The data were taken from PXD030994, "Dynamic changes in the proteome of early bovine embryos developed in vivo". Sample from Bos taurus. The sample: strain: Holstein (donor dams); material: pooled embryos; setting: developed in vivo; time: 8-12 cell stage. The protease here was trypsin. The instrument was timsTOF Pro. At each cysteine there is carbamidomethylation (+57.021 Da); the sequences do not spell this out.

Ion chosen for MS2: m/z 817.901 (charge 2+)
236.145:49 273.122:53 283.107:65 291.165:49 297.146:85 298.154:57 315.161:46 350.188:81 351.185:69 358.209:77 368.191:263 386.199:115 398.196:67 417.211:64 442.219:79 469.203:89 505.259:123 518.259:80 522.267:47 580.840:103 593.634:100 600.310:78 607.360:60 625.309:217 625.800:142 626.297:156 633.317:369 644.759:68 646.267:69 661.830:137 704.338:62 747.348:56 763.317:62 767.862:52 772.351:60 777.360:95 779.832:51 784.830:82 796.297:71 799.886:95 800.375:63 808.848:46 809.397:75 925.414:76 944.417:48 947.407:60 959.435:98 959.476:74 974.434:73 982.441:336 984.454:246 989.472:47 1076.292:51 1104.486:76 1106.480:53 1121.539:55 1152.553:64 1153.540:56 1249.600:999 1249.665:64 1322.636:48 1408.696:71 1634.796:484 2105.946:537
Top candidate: LNSAPVAGYEQDVGSK
Confidence in the match: firm, 99%
Next best: none found
Modified residues: none
Elemental formula: C70H111N19O26
Theoretical neutral mass: 1633.7948 Da
Bond coverage: 9 of 15
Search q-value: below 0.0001
From protein: CMP-N-acetylneuraminate-beta-galactosamide-alpha-2,3-sialyltransferase 4 (ST3GAL4, A0AAA9TT54)
Taxon: Bos taurus
Observed mass: 1633.787 Da
Order not shown by the fragments: L1-N2, V6-A7, Y9-E10, D12-V13, G14-K16
Ion assignments:
291.165 y3 +GSK
505.259 y5 +DV
633.317 y6 +Q
925.414 y8 +YE
982.441 y9 +G
1152.553 y11 +VA
1249.600 y12 +P
625.309 y12^2
704.338 y14^2 +SA
315.161 b3 +LNS
386.199 b4 +A
368.191 b4-18
358.209 a4
1634.796 precursor